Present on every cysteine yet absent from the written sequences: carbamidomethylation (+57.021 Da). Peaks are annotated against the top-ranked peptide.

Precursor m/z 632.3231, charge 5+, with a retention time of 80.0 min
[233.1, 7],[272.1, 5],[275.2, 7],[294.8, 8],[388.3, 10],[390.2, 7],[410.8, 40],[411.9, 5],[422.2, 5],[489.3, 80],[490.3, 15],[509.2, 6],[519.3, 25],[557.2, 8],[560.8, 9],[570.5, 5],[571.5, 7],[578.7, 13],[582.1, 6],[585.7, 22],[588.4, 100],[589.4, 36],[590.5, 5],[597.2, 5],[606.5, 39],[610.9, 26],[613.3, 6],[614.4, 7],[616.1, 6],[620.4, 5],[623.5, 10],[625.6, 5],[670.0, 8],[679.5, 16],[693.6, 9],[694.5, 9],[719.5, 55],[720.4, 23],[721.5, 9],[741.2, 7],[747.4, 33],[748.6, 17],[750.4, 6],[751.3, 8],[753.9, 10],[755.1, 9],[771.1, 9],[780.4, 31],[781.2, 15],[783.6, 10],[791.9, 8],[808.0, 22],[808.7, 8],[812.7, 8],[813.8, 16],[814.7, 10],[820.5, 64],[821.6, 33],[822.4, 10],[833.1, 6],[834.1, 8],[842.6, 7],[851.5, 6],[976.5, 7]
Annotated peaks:
275.2: y2
388.3: y3
489.3: y4
588.4: y5
294.8: y5^2+
719.5: y6
820.5: y7
410.8: y7^2+
976.5: y9
679.5: b6
747.4: b20^3+
780.4: b21^3+
813.8: b22^3+
570.5: y5-18
571.5: y5-17
490.3: y4 isotope
589.4: y5 isotope
720.4: y6 isotope
821.6: y7 isotope
Leading candidate: GIKENHPDVQINLHCHSTTGVTMVTLQK [0.99]
Modifications: only the fixed ones
Molecular formula: C134H221N41O43S2
Theoretical neutral mass: 3156.5808 Da
Mass error: -0.5 ppm
From protein: Oxaloacetate decarboxylase (H641_04583, U1FCV3)
Protein positions: 193-220
Species: Cutibacterium granulosum
Residues whose order the peaks leave open: G1-H6, P7-T19, Q27-K28

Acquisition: The sample material stems from Cutibacterium granulosum DSM 20700. The proteins were cleaved with trypsin. The mass spectrometer used was Orbitrap Fusion Lumos, with CID as the fragmentation method. Expect fragment mass errors of up to 0.5 m/z.